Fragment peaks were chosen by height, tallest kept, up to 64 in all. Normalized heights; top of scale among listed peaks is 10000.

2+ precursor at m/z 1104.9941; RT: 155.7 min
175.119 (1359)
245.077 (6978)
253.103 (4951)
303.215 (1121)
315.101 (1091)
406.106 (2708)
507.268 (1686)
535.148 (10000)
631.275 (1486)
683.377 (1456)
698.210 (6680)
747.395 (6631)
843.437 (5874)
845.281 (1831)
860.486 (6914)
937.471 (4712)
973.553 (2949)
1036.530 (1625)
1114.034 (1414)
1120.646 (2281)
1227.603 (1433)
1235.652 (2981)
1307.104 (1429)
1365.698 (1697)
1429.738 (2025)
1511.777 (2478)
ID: C(pyrocam)FDEYFEDFIISDELRK, 0.70
Measured neutral mass: 2207.974 Da
Labelled peaks: DE internal (245.077), y2 (303.215), b3 (406.106), b4 (535.148), b5 (698.210), y6 (747.395), b6 (845.281), y7 (860.486), y8 (973.553), y9 (1120.646), y10 (1235.652), y12 (1511.777)

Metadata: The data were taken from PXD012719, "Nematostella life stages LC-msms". Organism(s): Nematostella vectensis. Digestion enzyme: trypsin. Data were collected with HCD fragmentation on Q Exactive.